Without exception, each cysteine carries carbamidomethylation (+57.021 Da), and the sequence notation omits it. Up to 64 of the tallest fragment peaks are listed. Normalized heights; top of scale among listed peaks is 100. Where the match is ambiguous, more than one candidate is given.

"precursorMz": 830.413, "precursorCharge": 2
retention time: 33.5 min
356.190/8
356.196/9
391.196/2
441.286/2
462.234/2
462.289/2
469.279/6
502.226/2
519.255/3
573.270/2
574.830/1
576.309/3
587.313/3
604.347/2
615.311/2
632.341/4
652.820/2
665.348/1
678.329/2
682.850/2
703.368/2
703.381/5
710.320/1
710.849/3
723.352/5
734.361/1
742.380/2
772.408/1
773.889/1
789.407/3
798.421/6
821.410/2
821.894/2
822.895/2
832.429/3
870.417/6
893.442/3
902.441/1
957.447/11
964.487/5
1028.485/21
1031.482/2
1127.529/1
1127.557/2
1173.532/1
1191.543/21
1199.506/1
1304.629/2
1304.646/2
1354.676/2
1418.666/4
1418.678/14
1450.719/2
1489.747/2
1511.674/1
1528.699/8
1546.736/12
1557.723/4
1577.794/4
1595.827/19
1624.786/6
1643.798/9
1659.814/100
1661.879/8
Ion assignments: 1659.814 precursor | 1191.543 y10 | 1028.485 y9 | 1418.678 y12 | 1546.736 y13 | 957.447 y8 | 356.196 b3 | 870.417 y7 | 469.279 b4 | 964.487 y9-CH4SO | 723.352 y6 | 703.381 b6 | 632.341 b5 | 519.255 internal QNLY | 576.309 y5 | 652.820 y11 2+ | 1127.557 y10-CH4SO | 604.347 a5 | 1354.676 y12-CH4SO | 391.196 internal NLY | 821.894 precursor-NH3 2+ | 441.286 a4 | 821.410 precursor-H2O 2+ | 615.311 b5-NH3 | 462.234 internal NLYA | 1304.629 y11 | 1173.532 y10-H2O | 772.408 b7-H2O
Interpretation: IQNLYASFM(+15.99)DTGKR
Estimated probability: 0.99
Modifications: oxidation on M9; Molecular formula: C72H114N20O23S; Explained intensity: 67%; Cleavages seen: 9 of 13; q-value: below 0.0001; Measured neutral mass: 1658.811 Da

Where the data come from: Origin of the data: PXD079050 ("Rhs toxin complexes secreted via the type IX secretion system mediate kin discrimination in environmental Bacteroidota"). Sample: Chryseobacterium nematophagum. Recorded for this sample: material: culture supernatant (secreted proteins); time: overnight culture; extract: TCA precipitation. Digested with trypsin. Data were collected on timsTOF HT.